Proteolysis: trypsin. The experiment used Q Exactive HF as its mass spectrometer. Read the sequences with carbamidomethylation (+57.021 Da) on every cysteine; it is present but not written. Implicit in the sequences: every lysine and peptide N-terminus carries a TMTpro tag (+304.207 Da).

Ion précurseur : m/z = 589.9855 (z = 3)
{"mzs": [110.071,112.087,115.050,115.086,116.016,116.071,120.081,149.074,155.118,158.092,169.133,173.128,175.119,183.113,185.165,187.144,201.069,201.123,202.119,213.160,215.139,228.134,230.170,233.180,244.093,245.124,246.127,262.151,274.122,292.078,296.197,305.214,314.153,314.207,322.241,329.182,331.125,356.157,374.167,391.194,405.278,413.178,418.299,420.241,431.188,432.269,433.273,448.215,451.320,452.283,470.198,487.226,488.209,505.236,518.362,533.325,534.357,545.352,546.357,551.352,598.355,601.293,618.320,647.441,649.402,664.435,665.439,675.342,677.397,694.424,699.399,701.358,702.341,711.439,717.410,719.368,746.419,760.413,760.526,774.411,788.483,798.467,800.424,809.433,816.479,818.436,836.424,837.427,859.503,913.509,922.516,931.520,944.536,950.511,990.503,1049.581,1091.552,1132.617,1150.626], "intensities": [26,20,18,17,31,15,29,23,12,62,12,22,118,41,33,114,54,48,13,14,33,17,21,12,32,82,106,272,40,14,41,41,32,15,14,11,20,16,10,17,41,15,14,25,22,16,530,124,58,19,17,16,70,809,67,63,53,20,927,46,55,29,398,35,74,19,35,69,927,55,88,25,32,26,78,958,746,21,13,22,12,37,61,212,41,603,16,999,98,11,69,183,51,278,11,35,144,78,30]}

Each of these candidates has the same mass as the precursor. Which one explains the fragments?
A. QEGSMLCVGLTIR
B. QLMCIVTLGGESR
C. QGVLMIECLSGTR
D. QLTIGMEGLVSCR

Candidate B. Looking at matched b and y ions, we get 3 for A, 17 for B, 2 for C and 3 for D.

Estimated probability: 0.99
Peak annotations: 175.119 y1+ | 262.151 y2+ | 391.194 y3+ | 448.215 y4+ | 505.236 y5+ | 618.320 y6+ | 719.368 y7+ | 818.436 y8+ | 931.520 y9+ | 1091.552 y10+ | 433.273 b1+ | 546.357 b2+ | 677.397 b3+ | 837.427 b4+ | 950.511 b5+ | 1049.581 b6+ | 1150.626 b7+ | 158.092 y1-NH3+ | 245.124 y2-NH3+ | 374.167 y3-NH3+ | 431.188 y4-NH3+ | 487.226 y5-H2O+ | 488.209 y5-NH3+ | 601.293 y6-NH3+ | 701.358 y7-H2O+ | 702.341 y7-NH3+ | 800.424 y8-H2O+ | 913.509 y9-H2O+ | 1132.617 b7-H2O+ | 405.278 a1+ | 518.362 a2+ | 649.402 a3+ | 809.433 a4+ | 922.516 a5+ | 115.050 internal GG | 173.128 internal VT-CO | 183.113 internal VT-H2O | 185.165 internal IV-CO | 187.144 internal TL-CO | 201.123 internal VT | 213.160 internal IV | 215.139 internal TL | 228.134 internal LGG | 244.093 internal GGE | 246.127 internal CI-CO | 274.122 internal CI | 292.078 internal MC | 296.197 internal IVT-H2O | 314.207 internal IVT | 329.182 internal TLGG | 331.125 internal GGES | 112.087 R-NH3 immonium | 305.214 intact tag